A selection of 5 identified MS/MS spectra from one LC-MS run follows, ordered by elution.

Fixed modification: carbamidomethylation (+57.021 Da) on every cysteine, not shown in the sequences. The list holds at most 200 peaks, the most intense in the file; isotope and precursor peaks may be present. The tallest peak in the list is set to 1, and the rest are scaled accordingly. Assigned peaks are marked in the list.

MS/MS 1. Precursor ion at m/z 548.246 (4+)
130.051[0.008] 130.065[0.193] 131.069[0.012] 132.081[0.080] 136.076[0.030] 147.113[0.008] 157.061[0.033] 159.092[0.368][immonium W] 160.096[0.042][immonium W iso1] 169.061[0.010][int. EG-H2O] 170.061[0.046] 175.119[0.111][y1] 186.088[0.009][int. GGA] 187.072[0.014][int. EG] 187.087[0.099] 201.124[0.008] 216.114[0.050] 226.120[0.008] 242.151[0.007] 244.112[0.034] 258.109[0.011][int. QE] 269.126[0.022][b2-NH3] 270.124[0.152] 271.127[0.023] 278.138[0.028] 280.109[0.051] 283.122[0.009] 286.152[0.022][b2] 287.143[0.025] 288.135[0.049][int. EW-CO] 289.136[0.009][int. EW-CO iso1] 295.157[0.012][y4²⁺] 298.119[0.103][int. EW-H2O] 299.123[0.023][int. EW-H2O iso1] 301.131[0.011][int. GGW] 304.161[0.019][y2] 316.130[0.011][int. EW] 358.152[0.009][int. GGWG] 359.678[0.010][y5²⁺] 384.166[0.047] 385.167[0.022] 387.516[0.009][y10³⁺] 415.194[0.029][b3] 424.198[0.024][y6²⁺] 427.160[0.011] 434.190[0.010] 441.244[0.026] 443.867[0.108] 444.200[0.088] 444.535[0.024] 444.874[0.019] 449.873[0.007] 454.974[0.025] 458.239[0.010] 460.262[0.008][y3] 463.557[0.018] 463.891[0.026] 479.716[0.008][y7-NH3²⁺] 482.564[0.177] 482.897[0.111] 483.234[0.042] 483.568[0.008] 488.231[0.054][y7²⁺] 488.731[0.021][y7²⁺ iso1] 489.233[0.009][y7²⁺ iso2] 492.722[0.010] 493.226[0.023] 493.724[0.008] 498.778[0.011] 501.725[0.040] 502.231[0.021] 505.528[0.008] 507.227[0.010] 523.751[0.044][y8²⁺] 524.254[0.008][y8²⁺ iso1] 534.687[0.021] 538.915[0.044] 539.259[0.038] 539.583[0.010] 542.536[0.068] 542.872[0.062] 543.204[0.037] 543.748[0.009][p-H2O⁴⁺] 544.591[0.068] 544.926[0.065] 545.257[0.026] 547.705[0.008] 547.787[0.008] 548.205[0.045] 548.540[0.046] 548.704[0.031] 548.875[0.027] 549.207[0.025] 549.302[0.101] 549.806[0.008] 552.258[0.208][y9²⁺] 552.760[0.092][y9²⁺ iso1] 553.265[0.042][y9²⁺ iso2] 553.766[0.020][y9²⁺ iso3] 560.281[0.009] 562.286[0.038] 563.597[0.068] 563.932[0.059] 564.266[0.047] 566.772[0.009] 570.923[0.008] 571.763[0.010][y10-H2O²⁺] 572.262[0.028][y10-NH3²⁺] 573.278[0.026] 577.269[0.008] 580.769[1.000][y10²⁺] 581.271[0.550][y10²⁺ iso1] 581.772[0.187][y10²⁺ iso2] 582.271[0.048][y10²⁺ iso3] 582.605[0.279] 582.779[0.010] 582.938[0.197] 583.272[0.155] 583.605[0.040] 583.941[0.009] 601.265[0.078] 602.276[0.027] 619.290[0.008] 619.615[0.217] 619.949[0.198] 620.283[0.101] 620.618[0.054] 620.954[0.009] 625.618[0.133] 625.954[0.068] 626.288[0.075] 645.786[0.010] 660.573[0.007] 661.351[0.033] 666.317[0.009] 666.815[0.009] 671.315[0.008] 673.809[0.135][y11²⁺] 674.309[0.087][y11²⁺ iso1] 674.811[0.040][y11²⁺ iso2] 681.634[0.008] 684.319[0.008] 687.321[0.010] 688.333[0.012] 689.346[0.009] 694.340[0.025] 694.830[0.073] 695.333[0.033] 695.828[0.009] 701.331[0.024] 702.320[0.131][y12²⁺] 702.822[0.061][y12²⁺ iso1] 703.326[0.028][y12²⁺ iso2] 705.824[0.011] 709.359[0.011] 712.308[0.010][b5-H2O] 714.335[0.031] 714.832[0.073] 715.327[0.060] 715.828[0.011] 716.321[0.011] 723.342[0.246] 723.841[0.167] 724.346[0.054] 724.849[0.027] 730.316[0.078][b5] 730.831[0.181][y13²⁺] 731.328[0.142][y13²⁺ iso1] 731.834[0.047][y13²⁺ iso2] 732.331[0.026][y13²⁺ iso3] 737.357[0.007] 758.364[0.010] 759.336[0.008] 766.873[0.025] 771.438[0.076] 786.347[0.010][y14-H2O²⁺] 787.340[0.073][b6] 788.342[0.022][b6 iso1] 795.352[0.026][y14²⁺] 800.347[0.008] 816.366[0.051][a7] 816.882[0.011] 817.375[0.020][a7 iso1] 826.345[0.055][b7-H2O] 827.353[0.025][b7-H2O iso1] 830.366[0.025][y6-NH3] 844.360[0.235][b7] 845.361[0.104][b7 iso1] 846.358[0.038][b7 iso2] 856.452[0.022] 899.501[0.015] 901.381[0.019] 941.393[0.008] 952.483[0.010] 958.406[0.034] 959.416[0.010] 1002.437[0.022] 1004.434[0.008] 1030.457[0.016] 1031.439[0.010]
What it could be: {"EREWEGGWGGAQEEERER": 0.99}

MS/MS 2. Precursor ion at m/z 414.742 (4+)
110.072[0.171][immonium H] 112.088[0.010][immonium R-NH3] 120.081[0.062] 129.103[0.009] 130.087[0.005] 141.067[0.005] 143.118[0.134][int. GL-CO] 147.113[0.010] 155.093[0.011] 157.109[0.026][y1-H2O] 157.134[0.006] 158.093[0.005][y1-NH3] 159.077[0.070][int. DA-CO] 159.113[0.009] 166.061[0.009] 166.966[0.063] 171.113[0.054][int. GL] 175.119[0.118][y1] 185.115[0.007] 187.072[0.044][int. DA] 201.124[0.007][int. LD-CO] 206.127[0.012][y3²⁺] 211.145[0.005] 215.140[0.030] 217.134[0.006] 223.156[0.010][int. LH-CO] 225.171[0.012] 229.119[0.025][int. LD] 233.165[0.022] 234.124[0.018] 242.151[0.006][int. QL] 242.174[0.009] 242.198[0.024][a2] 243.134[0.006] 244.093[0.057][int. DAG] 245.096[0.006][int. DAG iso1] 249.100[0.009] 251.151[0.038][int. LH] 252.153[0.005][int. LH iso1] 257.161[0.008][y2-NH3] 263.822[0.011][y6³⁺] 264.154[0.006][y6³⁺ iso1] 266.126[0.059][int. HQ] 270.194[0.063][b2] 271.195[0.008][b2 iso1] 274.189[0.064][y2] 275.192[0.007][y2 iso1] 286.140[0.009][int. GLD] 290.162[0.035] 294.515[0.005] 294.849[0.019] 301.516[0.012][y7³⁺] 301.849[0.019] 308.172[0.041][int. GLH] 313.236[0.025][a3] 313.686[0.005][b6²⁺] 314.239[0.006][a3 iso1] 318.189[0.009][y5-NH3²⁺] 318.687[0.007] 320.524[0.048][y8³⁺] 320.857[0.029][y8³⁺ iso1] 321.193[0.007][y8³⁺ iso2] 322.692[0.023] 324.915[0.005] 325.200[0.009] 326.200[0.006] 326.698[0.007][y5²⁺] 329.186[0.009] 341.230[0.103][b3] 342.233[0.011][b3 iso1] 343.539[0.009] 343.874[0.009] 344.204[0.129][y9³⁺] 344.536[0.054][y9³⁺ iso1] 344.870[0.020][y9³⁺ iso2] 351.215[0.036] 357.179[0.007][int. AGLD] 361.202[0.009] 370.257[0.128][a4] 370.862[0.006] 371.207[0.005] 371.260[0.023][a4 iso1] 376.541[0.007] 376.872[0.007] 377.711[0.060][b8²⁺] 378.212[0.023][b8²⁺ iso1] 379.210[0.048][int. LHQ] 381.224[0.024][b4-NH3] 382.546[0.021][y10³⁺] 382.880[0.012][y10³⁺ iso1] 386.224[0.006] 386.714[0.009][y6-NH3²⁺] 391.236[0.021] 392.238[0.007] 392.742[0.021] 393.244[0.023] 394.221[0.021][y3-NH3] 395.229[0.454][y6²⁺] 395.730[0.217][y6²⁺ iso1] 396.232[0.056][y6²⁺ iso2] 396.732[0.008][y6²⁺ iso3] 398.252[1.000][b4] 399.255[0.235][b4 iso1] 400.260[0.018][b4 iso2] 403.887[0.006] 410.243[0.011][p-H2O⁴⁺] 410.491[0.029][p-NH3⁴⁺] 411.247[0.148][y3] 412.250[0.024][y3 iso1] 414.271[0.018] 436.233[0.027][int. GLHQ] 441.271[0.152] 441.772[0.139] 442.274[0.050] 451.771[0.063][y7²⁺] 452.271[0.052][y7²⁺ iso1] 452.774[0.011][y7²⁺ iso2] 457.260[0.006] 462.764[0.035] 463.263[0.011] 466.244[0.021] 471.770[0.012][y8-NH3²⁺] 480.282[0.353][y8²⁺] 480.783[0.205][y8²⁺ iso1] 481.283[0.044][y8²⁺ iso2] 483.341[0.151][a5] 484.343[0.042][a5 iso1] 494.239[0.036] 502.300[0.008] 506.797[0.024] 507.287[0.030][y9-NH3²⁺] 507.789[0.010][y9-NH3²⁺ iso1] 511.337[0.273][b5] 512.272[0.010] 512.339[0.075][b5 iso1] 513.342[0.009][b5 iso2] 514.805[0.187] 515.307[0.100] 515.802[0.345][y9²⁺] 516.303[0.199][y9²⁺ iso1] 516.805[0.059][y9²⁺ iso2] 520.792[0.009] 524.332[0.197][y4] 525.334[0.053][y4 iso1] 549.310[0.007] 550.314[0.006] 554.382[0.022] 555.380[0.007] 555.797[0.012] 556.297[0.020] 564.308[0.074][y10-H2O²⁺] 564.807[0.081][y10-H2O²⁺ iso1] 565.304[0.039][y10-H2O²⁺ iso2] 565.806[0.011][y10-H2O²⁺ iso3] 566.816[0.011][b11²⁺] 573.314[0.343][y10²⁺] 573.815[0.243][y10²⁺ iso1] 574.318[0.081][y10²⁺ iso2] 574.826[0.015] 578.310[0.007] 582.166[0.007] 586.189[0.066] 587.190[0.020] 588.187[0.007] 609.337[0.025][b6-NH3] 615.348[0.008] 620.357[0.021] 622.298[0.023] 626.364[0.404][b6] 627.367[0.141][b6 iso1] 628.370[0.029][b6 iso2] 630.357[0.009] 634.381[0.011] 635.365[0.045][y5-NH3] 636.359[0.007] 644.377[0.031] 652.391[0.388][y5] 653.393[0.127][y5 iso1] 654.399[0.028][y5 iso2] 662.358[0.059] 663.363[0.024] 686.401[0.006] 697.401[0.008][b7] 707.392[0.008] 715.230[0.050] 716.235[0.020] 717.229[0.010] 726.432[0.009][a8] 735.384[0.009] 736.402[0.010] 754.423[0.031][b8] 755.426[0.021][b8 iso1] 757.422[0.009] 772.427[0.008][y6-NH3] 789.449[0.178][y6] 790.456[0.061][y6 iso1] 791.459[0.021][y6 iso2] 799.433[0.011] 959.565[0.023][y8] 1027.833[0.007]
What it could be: {"RLAGLDAGLHQLHVR": 0.99}

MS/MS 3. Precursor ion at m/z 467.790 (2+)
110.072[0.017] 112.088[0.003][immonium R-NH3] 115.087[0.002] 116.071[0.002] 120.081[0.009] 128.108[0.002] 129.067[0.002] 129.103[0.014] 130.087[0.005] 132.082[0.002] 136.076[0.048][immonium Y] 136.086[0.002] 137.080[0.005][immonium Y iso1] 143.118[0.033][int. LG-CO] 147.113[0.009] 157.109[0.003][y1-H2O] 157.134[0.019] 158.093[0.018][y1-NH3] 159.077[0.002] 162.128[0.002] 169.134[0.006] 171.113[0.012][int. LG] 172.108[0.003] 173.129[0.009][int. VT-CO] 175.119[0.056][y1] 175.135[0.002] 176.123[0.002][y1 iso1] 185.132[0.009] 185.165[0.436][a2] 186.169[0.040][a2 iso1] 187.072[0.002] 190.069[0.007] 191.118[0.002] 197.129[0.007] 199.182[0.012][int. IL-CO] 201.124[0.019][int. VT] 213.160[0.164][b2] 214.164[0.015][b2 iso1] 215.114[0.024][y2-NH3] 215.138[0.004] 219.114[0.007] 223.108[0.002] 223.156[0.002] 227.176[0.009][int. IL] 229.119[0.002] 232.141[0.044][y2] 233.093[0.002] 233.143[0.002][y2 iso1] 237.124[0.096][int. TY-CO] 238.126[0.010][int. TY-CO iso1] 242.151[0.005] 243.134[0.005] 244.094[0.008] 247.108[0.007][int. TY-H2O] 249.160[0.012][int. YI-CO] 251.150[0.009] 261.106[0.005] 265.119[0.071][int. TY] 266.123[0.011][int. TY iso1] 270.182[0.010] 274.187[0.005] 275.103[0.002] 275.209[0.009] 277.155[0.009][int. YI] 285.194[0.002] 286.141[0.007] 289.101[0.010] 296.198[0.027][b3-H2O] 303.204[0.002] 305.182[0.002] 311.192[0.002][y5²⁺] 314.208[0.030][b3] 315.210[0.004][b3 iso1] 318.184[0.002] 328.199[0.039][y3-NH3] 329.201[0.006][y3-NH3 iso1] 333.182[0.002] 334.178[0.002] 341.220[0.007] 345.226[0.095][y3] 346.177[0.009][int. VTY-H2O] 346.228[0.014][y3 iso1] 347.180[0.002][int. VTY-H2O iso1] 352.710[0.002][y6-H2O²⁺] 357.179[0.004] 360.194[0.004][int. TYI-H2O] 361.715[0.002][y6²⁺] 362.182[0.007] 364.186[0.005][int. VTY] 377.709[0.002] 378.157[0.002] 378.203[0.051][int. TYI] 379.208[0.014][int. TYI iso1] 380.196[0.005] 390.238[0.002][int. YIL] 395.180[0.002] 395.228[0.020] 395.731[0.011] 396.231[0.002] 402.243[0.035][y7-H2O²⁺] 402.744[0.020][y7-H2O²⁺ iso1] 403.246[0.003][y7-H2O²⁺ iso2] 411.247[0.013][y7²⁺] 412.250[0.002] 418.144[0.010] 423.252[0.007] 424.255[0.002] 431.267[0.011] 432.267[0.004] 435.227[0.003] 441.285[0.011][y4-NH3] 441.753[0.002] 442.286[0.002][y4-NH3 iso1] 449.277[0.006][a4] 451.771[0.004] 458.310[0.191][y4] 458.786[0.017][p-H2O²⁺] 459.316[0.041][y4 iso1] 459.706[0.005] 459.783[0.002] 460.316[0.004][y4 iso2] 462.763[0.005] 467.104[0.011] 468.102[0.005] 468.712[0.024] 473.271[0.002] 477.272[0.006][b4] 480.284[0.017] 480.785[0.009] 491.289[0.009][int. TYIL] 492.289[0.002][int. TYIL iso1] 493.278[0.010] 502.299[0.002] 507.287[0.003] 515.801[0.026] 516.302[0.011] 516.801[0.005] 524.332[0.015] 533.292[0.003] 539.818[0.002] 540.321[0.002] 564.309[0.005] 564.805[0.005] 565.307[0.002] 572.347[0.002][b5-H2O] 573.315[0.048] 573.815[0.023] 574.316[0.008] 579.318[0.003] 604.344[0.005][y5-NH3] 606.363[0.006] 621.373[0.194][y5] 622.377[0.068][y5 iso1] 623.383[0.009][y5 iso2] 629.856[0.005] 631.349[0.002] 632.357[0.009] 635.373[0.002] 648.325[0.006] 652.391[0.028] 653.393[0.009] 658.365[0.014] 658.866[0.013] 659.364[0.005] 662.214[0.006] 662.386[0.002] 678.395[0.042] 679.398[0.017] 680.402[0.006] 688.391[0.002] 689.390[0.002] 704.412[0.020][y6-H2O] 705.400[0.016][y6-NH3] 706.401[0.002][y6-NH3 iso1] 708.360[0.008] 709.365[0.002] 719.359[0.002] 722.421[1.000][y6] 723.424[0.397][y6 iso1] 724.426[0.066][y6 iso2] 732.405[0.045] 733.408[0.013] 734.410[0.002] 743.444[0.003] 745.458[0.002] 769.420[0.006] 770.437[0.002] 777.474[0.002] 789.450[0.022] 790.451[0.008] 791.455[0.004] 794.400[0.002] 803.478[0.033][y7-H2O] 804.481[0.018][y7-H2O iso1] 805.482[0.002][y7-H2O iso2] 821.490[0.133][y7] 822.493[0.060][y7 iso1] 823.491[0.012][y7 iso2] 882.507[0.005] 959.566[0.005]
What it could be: {"IVTYILGR": 0.99}

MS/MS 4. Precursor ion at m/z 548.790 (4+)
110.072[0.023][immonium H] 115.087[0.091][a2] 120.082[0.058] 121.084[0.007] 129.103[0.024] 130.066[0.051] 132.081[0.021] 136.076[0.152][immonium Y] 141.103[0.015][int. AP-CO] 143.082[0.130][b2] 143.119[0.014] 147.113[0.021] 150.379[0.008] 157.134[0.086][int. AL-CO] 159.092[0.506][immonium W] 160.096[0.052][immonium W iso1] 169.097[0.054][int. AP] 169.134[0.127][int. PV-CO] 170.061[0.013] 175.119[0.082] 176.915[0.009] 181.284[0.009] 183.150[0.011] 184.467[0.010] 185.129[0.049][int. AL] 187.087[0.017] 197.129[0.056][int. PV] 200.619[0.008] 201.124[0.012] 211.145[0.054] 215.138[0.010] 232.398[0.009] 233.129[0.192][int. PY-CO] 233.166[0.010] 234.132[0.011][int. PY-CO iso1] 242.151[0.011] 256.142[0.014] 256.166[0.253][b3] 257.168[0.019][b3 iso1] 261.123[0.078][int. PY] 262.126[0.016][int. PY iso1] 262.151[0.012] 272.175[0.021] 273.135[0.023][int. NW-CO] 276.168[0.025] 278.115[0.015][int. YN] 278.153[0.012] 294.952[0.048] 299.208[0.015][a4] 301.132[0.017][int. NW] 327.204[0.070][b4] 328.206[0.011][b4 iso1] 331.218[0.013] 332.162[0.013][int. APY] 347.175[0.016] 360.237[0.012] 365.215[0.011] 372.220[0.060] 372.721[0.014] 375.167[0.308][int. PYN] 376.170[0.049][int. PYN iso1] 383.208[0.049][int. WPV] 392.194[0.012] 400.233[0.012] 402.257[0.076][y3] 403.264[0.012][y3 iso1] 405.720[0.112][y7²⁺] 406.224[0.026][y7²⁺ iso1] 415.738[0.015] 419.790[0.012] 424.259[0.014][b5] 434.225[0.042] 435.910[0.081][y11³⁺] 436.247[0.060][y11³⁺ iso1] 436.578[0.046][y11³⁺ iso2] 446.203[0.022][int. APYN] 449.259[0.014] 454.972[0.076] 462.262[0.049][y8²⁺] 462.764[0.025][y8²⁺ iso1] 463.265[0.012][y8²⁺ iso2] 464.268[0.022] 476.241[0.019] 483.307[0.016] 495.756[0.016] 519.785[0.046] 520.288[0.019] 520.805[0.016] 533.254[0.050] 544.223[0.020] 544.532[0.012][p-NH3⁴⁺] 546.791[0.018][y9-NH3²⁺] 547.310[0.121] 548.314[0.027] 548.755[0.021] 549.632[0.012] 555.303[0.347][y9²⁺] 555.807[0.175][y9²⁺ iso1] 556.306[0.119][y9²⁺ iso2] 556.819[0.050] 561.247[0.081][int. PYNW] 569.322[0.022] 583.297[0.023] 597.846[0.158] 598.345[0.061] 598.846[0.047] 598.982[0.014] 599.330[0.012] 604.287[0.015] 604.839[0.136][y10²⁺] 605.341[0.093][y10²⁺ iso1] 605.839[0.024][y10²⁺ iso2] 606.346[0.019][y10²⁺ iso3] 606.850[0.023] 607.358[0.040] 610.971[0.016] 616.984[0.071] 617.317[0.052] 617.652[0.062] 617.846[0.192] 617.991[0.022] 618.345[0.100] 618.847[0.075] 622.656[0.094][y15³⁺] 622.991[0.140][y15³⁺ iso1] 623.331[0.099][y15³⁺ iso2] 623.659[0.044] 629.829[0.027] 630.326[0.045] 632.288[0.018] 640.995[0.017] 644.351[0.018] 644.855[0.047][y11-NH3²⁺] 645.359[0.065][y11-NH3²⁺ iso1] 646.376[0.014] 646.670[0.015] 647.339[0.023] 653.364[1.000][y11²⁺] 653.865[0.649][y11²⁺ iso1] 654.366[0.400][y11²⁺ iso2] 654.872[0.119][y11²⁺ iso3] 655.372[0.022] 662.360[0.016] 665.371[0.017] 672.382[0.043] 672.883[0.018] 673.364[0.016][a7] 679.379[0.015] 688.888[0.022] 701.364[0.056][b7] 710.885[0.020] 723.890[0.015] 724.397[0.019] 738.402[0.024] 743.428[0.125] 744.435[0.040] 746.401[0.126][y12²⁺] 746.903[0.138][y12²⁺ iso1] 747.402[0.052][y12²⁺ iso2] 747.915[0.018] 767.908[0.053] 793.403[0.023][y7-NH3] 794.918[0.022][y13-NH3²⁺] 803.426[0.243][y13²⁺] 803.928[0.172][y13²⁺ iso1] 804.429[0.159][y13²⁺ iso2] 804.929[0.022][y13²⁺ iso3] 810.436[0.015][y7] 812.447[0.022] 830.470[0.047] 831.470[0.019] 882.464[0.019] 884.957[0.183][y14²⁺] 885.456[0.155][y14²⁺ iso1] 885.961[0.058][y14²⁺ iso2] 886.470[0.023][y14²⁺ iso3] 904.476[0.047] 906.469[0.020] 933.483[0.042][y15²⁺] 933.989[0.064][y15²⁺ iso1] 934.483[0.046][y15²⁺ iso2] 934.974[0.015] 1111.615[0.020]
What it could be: {"AALAPYNWPVWLGVHDRRA": 0.90}

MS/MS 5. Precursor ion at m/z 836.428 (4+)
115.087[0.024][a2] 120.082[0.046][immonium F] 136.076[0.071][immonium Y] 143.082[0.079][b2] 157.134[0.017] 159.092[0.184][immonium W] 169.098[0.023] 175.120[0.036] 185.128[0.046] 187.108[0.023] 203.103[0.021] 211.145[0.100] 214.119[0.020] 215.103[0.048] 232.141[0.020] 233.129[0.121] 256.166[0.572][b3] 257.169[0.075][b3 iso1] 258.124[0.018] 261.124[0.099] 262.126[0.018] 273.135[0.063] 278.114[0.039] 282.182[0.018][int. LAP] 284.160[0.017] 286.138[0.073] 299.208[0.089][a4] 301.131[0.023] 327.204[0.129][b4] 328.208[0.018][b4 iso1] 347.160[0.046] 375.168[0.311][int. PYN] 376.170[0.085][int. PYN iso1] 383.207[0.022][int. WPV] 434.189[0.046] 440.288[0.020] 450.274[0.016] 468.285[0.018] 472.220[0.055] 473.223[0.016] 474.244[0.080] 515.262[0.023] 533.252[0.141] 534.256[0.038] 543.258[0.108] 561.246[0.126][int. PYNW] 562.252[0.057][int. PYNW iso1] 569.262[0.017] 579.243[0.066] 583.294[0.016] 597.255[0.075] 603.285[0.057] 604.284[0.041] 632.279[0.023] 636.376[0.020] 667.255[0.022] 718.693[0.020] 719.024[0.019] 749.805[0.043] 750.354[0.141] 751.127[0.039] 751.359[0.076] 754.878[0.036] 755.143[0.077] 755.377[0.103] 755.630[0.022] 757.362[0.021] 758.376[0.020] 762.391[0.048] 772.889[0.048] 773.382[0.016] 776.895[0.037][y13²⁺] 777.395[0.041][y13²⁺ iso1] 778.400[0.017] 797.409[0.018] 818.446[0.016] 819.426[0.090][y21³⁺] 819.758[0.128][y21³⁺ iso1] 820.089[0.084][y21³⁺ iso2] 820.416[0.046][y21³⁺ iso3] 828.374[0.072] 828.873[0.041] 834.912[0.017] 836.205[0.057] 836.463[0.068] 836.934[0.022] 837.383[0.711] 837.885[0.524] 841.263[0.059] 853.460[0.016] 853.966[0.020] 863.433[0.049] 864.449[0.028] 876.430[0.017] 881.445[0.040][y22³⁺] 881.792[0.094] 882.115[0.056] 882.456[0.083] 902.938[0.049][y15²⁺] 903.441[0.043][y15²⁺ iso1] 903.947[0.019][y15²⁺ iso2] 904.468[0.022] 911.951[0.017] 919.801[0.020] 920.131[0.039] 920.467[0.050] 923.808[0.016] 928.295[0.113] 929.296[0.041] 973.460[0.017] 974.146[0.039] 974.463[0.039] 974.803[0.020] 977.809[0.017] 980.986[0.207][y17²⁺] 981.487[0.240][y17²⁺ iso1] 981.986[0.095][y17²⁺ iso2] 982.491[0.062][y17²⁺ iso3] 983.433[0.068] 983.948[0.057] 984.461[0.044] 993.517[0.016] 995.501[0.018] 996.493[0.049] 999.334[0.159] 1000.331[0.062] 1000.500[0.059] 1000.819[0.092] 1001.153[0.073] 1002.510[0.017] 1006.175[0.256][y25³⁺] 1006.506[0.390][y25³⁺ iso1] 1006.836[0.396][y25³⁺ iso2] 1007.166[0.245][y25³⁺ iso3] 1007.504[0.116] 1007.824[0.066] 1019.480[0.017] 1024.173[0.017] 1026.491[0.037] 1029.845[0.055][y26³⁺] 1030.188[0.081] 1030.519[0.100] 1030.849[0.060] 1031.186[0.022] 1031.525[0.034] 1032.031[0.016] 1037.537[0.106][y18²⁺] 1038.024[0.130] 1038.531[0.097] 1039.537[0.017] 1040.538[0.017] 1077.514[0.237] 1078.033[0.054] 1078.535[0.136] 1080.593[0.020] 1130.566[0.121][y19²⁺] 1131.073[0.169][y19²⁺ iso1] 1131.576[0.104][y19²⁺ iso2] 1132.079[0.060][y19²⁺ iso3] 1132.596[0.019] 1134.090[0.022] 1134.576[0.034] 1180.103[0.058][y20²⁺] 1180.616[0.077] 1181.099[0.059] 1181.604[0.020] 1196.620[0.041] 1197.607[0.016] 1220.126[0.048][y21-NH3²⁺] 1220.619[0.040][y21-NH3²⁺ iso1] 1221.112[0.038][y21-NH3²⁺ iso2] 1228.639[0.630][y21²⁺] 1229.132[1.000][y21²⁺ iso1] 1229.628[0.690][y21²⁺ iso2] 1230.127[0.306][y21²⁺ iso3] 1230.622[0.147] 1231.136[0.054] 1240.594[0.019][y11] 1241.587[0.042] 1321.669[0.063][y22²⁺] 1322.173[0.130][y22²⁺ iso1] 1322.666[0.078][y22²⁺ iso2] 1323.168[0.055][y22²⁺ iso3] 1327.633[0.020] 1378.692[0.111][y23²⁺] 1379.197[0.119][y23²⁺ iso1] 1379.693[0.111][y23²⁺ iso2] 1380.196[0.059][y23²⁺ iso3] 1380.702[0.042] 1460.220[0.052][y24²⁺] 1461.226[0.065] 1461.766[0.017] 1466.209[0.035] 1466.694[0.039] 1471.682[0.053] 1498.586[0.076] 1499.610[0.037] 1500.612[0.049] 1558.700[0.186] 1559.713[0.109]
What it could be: {"AALAPYNWPVWLGVHDRRAEGLYLFENGQ": 0.90}

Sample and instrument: The material is from Homo sapiens. How were the ions fragmented? By HCD.